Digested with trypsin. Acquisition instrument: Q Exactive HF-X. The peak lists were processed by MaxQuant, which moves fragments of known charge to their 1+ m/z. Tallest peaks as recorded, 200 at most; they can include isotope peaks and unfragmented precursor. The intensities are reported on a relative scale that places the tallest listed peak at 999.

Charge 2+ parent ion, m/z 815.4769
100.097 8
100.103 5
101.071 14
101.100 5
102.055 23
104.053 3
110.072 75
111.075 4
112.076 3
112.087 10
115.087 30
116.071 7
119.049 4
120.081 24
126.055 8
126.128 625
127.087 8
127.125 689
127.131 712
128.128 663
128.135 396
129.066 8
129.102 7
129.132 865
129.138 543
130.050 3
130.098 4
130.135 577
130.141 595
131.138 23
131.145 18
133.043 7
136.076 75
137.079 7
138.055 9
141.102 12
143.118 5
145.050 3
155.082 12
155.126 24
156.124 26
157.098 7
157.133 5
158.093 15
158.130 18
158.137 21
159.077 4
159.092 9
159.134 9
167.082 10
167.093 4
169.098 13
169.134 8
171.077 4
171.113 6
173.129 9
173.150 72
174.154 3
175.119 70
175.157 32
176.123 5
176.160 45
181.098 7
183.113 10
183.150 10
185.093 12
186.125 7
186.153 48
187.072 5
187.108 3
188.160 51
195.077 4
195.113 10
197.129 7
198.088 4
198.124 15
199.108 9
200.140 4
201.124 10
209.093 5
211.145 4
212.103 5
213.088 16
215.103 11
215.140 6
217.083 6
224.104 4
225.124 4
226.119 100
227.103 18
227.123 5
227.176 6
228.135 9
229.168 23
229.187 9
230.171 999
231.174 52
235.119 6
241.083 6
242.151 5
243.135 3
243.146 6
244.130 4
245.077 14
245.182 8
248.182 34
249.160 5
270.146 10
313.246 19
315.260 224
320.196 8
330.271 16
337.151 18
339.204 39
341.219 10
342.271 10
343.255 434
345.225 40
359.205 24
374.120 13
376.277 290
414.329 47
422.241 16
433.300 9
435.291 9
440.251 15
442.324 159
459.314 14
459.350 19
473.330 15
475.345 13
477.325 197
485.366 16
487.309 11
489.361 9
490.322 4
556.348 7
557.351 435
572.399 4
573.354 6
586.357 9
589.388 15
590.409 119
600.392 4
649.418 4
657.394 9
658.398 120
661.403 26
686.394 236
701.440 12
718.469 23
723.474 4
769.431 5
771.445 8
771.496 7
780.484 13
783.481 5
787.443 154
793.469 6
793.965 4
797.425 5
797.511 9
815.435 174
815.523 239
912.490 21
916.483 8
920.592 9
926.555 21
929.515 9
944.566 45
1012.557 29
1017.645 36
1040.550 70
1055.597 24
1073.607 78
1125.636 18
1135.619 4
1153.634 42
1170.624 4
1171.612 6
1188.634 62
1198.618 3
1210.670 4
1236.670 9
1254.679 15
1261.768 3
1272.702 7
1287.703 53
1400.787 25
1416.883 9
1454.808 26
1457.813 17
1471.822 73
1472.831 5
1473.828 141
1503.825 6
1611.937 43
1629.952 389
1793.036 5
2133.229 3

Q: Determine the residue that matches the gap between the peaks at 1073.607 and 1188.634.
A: It works out to 115.027, which fits aspartate (D) (residue mass 115.027).

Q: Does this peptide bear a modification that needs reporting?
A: Yes (a TMT 6/10/11-plex tag on the N-terminus and a TMT 6/10/11-plex tag on K10).

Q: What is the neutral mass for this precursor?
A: A neutral mass of 1628.939 Da follows from (m/z − 1.00728) × 2.

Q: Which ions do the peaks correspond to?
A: {"376.277": "y1 +K[TMT6plex]", "477.325": "y2 +T", "590.409": "y3 +L", "718.469": "y4 +Q", "944.566": "y6 +EP", "1073.607": "y7 +E", "1188.634": "y8 +D", "1287.703": "y9 +V", "343.255": "b1 +[TMT6plex]-L", "442.324": "b2 +V", "557.351": "b3 +D", "686.394": "b4 +E", "912.490": "b6 +EP", "1040.550": "b7 +Q", "1153.634": "b8 +L", "1254.679": "b9 +T", "459.314": "y2-H2O", "572.399": "y3-H2O", "701.440": "y4-NH3", "797.511": "y5-H2O", "926.555": "y6-H2O", "1055.597": "y7-H2O", "1170.624": "y8-H2O", "1171.612": "y8-NH3", "797.425": "b5-H2O", "1135.619": "b8-H2O", "1236.670": "b9-H2O", "315.260": "a1", "414.329": "a2", "658.398": "a4", "1012.557": "a7", "1125.636": "a8", "1629.952": "parent", "187.108": "int. VD-CO", "197.129": "int. LT-H2O", "198.124": "int. PQ-CO", "199.108": "int. EP-CO", "209.093": "int. EP-H2O", "215.103": "int. VD", "215.140": "int. LT", "217.083": "int. DE-CO", "226.119": "int. PQ", "227.103": "int. EP", "242.151": "int. QL", "245.077": "int. DE", "339.204": "int. PQL", "374.120": "int. DEE", "440.251": "int. PQLT", "101.071": "imm Q", "102.055": "imm E", "230.171": "tag ion", "126.128": "reporter ion", "127.125": "reporter ion", "127.131": "reporter ion", "128.128": "reporter ion", "128.135": "reporter ion", "129.132": "reporter ion", "129.138": "reporter ion", "130.135": "reporter ion", "130.141": "reporter ion", "131.138": "reporter ion", "131.145": "reporter ion", "227.123": "int. PQ 13C", "231.174": "tag ion 13C"}

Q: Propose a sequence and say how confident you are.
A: [TMT6plex]-LVDEEPQLTK[TMT6plex], 0.99

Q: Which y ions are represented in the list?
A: y1, y2, y3, y4, y6, y7, y8 and y9.

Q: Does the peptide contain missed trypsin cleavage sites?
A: No.